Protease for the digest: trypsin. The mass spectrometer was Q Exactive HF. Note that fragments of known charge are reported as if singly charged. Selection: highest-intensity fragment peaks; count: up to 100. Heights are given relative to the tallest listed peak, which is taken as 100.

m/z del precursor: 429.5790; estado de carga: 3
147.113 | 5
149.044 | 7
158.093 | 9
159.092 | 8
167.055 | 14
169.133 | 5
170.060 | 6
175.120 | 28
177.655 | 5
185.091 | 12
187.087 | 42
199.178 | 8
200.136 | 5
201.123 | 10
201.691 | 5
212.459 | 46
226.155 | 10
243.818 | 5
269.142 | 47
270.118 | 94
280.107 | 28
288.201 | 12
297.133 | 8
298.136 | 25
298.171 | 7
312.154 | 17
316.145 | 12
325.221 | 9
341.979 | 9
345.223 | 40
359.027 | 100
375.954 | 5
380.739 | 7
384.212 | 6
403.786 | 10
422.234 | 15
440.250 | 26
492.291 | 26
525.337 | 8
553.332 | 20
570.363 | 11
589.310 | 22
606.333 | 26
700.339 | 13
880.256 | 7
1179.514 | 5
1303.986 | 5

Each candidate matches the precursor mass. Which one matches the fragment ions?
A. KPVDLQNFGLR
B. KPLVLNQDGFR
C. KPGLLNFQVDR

Option A, KPVDLQNFGLR.

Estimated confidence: 99%
Fragment assignments: y(1)-NH3 = 158.093, y(1) = 175.120, b(2) = 226.155, y(2) = 288.201, PVD internal = 312.154, b(3) = 325.221, y(3) = 345.223, b(4)-H2O = 422.234, b(4) = 440.250, y(4) = 492.291, a(5) = 525.337, b(5) = 553.332, y(5)-NH3 = 589.310, y(5) = 606.333